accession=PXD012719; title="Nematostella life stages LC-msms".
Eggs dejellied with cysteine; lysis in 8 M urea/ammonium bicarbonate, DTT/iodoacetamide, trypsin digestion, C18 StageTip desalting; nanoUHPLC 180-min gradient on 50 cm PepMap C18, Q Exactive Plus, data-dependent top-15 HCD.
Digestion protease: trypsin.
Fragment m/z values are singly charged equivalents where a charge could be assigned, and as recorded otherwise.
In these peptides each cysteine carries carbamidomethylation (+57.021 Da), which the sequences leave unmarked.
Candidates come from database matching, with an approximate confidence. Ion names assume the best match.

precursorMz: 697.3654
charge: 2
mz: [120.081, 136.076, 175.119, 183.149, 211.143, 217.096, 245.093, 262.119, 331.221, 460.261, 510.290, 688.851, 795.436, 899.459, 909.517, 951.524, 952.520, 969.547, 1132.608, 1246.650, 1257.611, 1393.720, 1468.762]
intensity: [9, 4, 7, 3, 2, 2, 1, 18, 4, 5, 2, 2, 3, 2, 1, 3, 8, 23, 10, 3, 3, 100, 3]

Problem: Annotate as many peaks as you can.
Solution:
175.119,y1+
331.221,y2+
460.261,y3+
969.547,y8+
1132.608,y9+
1246.650,y10+
262.119,b2+
951.524,y8-H2O+
952.520,y8-NH3+
245.093,b2-NH3+
688.851,parent-NH3++
1393.720,parent+
183.149,internal PI-CO
211.143,internal PI
510.290,internal PIIAD
120.081,F immonium
136.076,Y immonium

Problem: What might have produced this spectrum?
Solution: FNYPIIADERR
Certainty: very high, 99%
Lower-ranked matches: none in contention

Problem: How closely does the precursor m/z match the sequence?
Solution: Against the calculated m/z of 697.3648, the error is +0.9 ppm.